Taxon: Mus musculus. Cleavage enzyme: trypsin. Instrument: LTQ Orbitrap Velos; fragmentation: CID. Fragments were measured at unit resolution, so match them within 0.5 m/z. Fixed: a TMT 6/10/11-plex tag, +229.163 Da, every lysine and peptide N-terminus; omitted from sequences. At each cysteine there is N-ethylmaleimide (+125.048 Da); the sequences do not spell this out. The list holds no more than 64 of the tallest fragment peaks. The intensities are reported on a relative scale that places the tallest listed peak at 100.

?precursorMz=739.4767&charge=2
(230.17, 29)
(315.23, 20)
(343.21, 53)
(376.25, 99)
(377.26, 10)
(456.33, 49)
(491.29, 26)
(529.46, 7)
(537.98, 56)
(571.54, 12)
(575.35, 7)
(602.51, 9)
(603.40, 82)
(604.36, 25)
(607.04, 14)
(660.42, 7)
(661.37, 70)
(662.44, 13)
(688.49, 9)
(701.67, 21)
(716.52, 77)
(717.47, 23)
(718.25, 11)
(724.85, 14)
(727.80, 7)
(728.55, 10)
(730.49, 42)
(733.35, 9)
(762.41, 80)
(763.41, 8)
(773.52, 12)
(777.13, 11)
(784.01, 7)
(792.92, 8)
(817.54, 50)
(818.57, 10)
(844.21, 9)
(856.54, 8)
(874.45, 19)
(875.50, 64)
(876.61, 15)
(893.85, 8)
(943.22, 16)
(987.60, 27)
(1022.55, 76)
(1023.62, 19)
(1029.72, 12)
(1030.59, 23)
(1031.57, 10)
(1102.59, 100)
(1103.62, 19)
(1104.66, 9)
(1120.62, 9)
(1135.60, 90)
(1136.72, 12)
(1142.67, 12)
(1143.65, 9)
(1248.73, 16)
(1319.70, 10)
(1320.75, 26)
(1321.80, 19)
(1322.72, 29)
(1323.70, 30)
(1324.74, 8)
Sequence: ILFLTGIDK
Assignment confidence: 0.99
Not ruled out: none in contention
Modifications: only the fixed ones | Theoretical neutral mass: 1476.9321 Da | Mass error: +4.5 ppm | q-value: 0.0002 | Species: Mus musculus | Neutral mass: 1476.939 Da | Order taken from the database: none
Peaks accounted for: 315.23 = a1, 343.21 = b1, 376.25 = y1, 377.26 = y1 iso1, 456.33 = b2, 491.29 = y2, 575.35 = a3, 603.40 = b3, 604.36 = y3, 661.37 = y4, 662.44 = y4 iso1, 688.49 = a4, 716.52 = b4, 717.47 = b4 iso1, 730.49 = p-H2O++, 762.41 = y5, 763.41 = y5 iso1, 817.54 = b5, 818.57 = b5 iso1, 856.54 = b6-H2O, 874.45 = b6, 875.50 = y6, 876.61 = y6 iso1, 987.60 = b7, 1022.55 = y7, 1023.62 = y7 iso1, 1102.59 = b8, 1103.62 = b8 iso1, 1135.60 = y8, 1136.72 = y8 iso1